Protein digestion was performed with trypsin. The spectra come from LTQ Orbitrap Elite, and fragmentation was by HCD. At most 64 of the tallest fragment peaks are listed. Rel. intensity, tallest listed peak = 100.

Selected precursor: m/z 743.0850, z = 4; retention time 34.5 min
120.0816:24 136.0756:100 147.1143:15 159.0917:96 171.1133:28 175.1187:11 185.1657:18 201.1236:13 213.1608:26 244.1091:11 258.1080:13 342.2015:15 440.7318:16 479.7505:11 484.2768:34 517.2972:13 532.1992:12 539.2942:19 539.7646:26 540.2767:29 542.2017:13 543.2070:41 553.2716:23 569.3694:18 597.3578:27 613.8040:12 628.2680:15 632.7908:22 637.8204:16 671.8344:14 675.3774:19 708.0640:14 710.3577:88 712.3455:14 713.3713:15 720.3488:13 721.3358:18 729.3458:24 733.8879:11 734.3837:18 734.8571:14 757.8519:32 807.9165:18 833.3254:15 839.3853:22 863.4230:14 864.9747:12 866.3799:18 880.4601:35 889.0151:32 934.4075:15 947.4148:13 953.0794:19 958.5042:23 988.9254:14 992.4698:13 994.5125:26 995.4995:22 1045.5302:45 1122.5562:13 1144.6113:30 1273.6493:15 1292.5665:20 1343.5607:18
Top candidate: LGWSQYHDTGFYGN[Deamidated]GYQNGIGNGPTHK
Confidence: fairly high
Modifications: deamidation on N14
Monoisotopic mass: 2968.3165 Da
Intensity explained: 44%
Backbone bonds with an ion: 12 of 26
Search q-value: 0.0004
Observed mass: 2968.311 Da
Residues the ladder does not order: L1-G2, W3-F11, G15-Y16, G19-I20, G21-N22, G23-T25
Peak annotations:
- 136.0756: Y immonium
- 159.0917: W immonium
- 710.3577: y7
- 880.4601: y9
- 757.8519: y15++
- 171.1133: b2
- 994.5125: y10
- 729.3458: y14++
- 120.0816: F immonium
- 553.2716: y11-NH3++
- 839.3853: y16++
- 1292.5665: b11
- 539.2942: y5
- 1343.5607: b25++
- 440.7318: y9++
- 147.1143: y1
- 671.8344: y13++
- 863.4230: y9-NH3
- 1122.5562: y11
- 720.3488: y14-H2O++
- 244.1091: int. GW